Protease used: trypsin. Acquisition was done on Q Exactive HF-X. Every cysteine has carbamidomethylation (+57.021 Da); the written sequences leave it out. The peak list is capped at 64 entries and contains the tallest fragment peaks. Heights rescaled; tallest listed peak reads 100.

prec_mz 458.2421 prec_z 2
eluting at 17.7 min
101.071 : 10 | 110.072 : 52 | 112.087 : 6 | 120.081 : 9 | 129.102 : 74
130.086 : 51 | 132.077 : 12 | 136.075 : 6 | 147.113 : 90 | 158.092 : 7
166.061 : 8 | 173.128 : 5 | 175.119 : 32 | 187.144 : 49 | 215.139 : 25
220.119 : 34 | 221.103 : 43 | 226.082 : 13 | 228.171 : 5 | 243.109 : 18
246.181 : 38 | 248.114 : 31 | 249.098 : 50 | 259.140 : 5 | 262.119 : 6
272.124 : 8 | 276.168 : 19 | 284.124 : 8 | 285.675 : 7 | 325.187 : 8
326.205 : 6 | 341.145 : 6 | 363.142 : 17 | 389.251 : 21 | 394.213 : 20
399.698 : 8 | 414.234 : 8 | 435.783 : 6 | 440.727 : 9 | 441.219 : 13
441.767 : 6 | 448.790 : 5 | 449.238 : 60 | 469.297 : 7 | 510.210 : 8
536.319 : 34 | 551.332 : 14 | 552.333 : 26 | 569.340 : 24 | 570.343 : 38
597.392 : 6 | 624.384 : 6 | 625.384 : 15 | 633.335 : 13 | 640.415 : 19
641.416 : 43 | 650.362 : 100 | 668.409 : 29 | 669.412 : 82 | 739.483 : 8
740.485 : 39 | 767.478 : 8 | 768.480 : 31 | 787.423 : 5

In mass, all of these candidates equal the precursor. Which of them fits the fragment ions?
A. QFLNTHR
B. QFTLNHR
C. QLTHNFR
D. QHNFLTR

Chosen: D (QHNFLTR).

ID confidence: very high
Fragment ions: y1 at 175.119 | y2 at 276.168 | y3 at 389.251 | y4 at 536.319 | y5 at 650.362 | y6 at 787.423 | y6++ at 394.213 | y1-NH3 at 158.092 | y2-NH3 at 259.140 | y5-NH3 at 633.335 | b2-H2O at 248.114 | b2-NH3 at 249.098 | b3-NH3 at 363.142 | b4-NH3 at 510.210 | a1 at 101.071 | prec-H2O++ at 449.238 | H immonium at 110.072 | R-NH3 immonium at 112.087 | F immonium at 120.081